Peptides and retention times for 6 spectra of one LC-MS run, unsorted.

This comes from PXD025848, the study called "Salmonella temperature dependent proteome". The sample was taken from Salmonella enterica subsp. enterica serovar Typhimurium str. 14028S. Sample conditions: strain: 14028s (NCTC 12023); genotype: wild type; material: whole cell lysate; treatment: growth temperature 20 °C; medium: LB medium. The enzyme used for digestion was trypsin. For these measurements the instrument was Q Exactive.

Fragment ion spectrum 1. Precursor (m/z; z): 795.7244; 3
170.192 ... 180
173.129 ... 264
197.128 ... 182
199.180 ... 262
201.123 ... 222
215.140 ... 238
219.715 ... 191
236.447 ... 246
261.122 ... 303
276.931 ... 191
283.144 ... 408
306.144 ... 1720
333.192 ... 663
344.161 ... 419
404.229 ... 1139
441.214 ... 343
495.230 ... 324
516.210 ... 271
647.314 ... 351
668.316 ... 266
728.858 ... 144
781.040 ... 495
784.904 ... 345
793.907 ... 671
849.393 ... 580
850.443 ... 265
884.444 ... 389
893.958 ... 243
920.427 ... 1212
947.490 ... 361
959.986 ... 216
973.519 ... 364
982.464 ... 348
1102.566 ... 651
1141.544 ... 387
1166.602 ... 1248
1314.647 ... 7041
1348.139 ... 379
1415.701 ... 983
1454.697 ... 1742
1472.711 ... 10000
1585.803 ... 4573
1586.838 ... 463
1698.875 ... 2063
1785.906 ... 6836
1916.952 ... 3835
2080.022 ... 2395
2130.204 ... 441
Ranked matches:
- TGFYMSLIGTPDEQRVADAWK [99%]
Annotation: 333.19 y2, 404.23 y3, 973.52 y8, 1102.57 y9, 1314.65 y11, 1415.70 y12, 1472.71 y13, 1585.80 y14, 1698.88 y15, 1785.91 y16, 1916.95 y17, 2080.02 y18, 306.14 b3, 1454.70 y13-H2O, 884.44 y16-H2O(2+), 982.46 b18-H2O(2+), 173.13 int. SL-CO, 201.12 int. SL, 495.23 int. YMSL
RT: 112.7 min

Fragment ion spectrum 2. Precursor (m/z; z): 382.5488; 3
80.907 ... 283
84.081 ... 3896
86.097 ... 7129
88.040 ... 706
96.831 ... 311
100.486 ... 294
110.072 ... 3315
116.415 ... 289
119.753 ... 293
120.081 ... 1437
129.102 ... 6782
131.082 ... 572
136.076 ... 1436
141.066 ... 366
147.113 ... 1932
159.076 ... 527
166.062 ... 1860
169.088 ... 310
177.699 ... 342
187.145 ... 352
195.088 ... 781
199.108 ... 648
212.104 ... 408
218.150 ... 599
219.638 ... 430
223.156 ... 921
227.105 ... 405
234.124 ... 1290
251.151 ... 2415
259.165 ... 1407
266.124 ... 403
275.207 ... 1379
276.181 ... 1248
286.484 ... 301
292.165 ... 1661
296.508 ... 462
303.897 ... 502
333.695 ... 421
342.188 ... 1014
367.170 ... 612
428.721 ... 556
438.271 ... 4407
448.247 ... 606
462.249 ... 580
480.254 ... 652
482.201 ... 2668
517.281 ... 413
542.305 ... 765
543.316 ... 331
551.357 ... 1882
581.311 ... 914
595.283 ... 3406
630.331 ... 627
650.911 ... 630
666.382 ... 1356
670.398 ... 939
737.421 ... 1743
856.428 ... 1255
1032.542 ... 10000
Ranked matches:
- IHGTADIYKK [99%]
Annotation: 147.11 y1, 275.21 y2, 438.27 y3, 219.64 y3(2+), 551.36 y4, 276.18 y4(2+), 666.38 y5, 333.70 y5(2+), 737.42 y6, 448.25 y8(2+), 1032.54 y9, 251.15 b2, 480.25 b5, 595.28 b6, 129.10 y1-H2O, 462.25 b5-H2O, 223.16 a2, 131.08 int. GT-CO, 141.07 int. GT-H2O, 159.08 int. GT, 195.09 int. HG, 292.17 int. YK, 367.17 int. HGTA, 84.08 immonium K-NH3, 86.10 immonium L/I, 88.04 immonium D, 110.07 immonium H, 136.08 immonium Y
RT: 31.9 min

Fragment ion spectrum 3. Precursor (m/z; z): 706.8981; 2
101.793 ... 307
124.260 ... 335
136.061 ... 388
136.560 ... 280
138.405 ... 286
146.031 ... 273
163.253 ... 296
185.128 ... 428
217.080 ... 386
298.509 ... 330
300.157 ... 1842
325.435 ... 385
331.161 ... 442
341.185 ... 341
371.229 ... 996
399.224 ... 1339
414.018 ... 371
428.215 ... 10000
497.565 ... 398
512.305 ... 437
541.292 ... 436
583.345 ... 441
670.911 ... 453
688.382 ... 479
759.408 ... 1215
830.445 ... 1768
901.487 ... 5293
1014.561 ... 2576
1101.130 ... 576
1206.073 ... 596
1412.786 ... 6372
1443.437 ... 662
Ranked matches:
- LADVLAAANARAEK [99%]
Annotation: 688.38 y6, 759.41 y7, 830.45 y8, 901.49 y9, 1014.56 y10, 185.13 b2, 300.16 b3, 399.22 b4, 512.31 b5, 583.35 b6, 371.23 a4, 1412.79 precursor
RT: 66.3 min

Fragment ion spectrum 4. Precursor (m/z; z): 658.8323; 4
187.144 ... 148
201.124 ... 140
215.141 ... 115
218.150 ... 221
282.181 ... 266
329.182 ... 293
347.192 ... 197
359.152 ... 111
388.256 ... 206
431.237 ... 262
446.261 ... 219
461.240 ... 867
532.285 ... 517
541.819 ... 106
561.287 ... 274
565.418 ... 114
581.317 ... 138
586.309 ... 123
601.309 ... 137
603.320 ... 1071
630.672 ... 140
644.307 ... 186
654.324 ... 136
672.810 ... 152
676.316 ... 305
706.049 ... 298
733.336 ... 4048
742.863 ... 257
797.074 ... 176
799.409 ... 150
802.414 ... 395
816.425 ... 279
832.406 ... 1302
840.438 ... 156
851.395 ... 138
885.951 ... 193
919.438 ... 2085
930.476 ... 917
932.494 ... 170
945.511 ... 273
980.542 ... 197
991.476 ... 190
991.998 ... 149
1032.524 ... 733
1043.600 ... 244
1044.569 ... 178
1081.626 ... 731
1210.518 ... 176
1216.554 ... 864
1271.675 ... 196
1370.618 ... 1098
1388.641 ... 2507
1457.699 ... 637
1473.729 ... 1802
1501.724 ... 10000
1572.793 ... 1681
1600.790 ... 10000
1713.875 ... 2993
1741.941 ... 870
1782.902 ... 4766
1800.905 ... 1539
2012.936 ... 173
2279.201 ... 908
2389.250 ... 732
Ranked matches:
- ASEASRDRVEDATLVLSVGDDVEAK [99%]
Annotation: 218.15 y2, 347.19 y3, 446.26 y4, 561.29 y5, 676.32 y6, 733.34 y7, 832.41 y8, 919.44 y9, 1032.52 y10, 359.15 b4, 1216.55 b11, 1388.64 b13, 1501.72 b14, 1600.79 b15, 1713.88 b16, 1800.91 b17, 201.12 y2-NH3, 329.18 y3-H2O, 1370.62 b13-H2O, 1782.90 b17-H2O, 1473.73 a14, 1572.79 a15, 654.32 precursor-H2O(4+), 187.14 int. TL-CO, 215.14 int. TL
Another precursor seems to contribute: AKYPDLQIIGGNVATGAGAR, 3+, precursor 658.03. Ions: 431.24 y5, 532.29 y6, 603.32 y7, 816.43 b7, 930.48 y11
RT: 88.5 min

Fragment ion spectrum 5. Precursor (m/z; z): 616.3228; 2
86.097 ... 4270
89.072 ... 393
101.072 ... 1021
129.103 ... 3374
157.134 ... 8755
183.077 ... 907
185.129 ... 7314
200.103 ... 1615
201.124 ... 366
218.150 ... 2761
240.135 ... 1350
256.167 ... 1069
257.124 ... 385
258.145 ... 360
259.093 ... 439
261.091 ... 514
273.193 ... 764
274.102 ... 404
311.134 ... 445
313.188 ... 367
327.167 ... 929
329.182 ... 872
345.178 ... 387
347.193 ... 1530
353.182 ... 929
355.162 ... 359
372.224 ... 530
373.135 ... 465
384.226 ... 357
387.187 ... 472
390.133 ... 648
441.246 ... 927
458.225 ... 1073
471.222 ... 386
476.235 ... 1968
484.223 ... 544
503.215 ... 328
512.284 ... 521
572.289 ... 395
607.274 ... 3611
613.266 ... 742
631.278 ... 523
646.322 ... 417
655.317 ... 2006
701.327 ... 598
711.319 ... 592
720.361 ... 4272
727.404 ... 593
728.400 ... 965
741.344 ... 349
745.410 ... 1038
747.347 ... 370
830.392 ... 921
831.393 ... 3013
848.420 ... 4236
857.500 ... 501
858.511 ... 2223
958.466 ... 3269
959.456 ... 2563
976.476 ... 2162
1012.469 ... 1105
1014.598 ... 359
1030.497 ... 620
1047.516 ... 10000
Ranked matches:
- ALAQQLMEEKA [99%]
Annotation: 218.15 y2, 347.19 y3, 476.24 y4, 607.27 y5, 720.36 y6, 848.42 y7, 976.48 y8, 1047.52 y9, 185.13 b2, 256.17 b3, 384.23 b4, 512.28 b5, 201.12 y2-NH3, 329.18 y3-H2O, 458.23 y4-H2O, 831.39 y7-NH3, 958.47 y8-H2O, 959.46 y8-NH3, 1030.50 y9-NH3, 572.29 y10-NH3(2+), 157.13 a2, 200.10 int. AQ, 240.14 int. EK-H2O, 257.12 int. QQ, 258.15 int. EK, 259.09 int. EE, 261.09 int. ME, 313.19 int. LAQ, 387.19 int. EEK, 390.13 int. MEE, 441.25 int. LAQQ, 503.22 int. LMEE, 86.10 immonium L/I, 101.07 immonium Q
RT: 78.5 min

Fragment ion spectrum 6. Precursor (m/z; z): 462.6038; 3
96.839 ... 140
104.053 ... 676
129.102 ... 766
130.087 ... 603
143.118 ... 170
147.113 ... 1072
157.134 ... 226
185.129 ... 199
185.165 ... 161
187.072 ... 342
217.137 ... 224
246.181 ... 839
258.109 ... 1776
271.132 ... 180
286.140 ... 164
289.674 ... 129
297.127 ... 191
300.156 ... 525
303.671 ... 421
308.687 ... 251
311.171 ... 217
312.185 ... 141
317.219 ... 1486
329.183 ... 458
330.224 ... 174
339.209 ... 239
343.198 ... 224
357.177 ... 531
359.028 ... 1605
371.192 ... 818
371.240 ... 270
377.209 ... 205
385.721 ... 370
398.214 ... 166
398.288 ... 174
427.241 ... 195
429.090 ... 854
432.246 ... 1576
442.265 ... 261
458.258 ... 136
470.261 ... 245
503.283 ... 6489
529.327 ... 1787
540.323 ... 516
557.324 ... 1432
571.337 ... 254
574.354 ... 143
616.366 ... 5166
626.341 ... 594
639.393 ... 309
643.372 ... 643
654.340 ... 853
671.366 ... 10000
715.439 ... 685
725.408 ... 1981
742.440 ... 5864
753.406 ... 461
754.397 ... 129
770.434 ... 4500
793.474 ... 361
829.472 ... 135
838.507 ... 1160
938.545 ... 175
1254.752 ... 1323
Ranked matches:
- MLRGVNVLADAVK [99%]
Annotation: 147.11 y1, 246.18 y2, 317.22 y3, 432.25 y4, 503.28 y5, 616.37 y6, 308.69 y6(2+), 715.44 y7, 829.47 y8, 571.34 y11(2+), 1254.75 y12, 458.26 b4, 557.32 b5, 671.37 b6, 770.43 b7, 385.72 b7(2+), 442.27 b8(2+), 129.10 y1-H2O, 130.09 y1-NH3, 654.34 b6-NH3, 753.41 b7-NH3, 377.21 b7-NH3(2+), 217.14 a2, 529.33 a5, 643.37 a6, 742.44 a7, 157.13 int. LA-CO, 185.13 int. LA, 187.07 int. AD, 258.11 int. ADA, 286.14 int. DAV, 300.16 int. LAD, 357.18 int. ADAV, 371.19 int. LADA, 427.24 int. RGVN, 104.05 immonium M
RT: 83.5 min